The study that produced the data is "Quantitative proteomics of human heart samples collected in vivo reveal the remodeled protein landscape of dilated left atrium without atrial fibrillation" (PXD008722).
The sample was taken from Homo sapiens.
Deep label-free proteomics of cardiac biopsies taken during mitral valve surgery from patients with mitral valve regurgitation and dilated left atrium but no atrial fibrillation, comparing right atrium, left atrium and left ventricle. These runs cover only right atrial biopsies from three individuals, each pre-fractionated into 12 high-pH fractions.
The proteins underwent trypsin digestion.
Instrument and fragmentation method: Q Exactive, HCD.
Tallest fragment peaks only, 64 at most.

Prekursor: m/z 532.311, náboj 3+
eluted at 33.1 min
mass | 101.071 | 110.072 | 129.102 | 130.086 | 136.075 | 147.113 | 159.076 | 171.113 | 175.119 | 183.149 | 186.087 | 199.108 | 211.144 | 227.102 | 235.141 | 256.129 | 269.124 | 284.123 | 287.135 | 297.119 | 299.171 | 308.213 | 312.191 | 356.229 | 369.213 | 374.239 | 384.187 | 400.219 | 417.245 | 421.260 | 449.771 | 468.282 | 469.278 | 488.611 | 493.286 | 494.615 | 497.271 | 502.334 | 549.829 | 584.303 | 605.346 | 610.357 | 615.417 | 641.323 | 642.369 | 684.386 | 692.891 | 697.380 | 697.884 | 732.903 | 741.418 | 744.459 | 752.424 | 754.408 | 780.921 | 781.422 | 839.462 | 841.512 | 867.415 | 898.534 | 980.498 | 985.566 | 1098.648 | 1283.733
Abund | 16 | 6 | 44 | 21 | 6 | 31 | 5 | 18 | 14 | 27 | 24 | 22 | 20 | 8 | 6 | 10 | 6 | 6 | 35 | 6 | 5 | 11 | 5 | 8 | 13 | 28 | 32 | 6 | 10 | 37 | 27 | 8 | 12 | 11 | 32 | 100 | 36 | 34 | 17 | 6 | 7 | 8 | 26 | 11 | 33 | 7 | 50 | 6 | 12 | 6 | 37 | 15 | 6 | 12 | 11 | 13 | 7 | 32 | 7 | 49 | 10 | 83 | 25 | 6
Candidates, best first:
1. LPTGQISGPEIKGGLK (prob. 99%)
Modified residues: none
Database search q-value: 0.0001
Source protein: Neuroblast differentiation-associated protein AHNAK (AHNAK, Q09666)
Location: 5513-5528
Organism: Homo sapiens
Residues the ladder does not order: G13-L15
Peak annotations:
y1+ +K: 147.113
y4+ +GGL: 374.239
y5+ +K: 502.334
y6+ +I: 615.417
y6++: 308.213
y7+ +E: 744.459
y8+ +P: 841.512
y8++: 421.260
y9+ +G: 898.534
y9++: 449.771
y10+ +S: 985.566
y10++: 493.286
y11+ +I: 1098.648
y11++: 549.829
y13+ +GQ: 1283.733
y13++: 642.369
y14++ +T: 692.891
y15++ +P: 741.418
y15+++: 494.615
b2+ +LP: 211.144
b3+ +T: 312.191
b4+ +G: 369.213
b5+ +Q: 497.271
b6+ +I: 610.357
b7+ +S: 697.380
b8+ +G: 754.408
b10+ +PE: 980.498
y1-H2O+: 129.102
y1-NH3+: 130.086
y4-H2O+: 356.229
y12-NH3++: 605.346
y15-NH3++: 732.903
a2+: 183.149
a5+: 469.278
int. TG: 159.076
int. GL: 171.113
int. GQ: 186.087
int. PT: 199.108
int. PE: 227.102
int. PTG: 256.129
int. TGQ-H2O: 269.124
int. GPE: 284.123
int. TGQ: 287.135
int. GQI: 299.171
int. PTGQ: 384.187
int. TGQI: 400.219
int. PEIK: 468.282
int. PTGQIS: 584.303
Imm-Q: 101.071